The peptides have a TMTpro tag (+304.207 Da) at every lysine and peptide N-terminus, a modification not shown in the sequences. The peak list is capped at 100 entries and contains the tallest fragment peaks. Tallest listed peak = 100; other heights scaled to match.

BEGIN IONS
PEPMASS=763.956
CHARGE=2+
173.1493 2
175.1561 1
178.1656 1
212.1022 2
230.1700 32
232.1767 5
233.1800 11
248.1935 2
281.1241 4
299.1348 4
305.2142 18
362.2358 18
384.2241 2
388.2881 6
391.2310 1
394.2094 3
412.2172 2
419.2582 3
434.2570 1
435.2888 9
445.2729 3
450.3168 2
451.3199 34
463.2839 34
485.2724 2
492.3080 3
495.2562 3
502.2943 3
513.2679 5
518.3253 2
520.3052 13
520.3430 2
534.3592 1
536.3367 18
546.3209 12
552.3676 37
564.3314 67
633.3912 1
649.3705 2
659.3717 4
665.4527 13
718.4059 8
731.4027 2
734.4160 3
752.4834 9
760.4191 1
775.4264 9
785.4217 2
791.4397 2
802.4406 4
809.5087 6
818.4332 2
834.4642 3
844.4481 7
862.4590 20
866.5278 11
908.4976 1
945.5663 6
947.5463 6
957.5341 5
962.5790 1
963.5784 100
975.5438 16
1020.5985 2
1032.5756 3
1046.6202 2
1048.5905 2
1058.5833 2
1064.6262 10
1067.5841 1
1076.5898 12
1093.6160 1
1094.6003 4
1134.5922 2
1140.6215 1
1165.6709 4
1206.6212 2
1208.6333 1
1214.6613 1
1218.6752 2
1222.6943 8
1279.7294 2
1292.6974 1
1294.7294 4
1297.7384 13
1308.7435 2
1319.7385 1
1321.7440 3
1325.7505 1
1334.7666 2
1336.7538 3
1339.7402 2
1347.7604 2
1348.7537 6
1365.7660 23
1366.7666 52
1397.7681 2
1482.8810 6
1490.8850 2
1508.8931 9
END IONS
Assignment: AGDLNSITK
How sure: likely, 80%
Could also be: GADLNSITK [unlikely, 15%]
These differ by one swap of neighbours.
Labelled peaks for the first candidate: y2 (552.37) | y1 (451.32) | b6 (862.46) | cleaved tag (305.21) | b7 (975.54) | a3 (520.31) | y3 (665.45) | b8 (1076.59) | y5 (866.53) | y4 (752.48) | b5 (775.43) | b6-H2O (844.45) | a7 (947.55) | b7-H2O (957.53) | a6 (834.46) | b8-H2O (1058.58) | a8 (1048.59) | y2-H2O (534.36) | y6-NH3 (962.58)

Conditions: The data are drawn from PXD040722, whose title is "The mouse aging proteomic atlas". Biological source: Mus musculus. Tissue pulverised in liquid nitrogen; whole-tissue lysate in Laemmli buffer or low-soluble fraction after SDS/water washes; S-Trap trypsin digestion, TMT16plex labelling, high-pH RP fractionation; nano-LC C18 on Orbitrap Fusion Lumos, positive DDA. The protease here was trypsin. Mass spectrometer used: Orbitrap Fusion Lumos.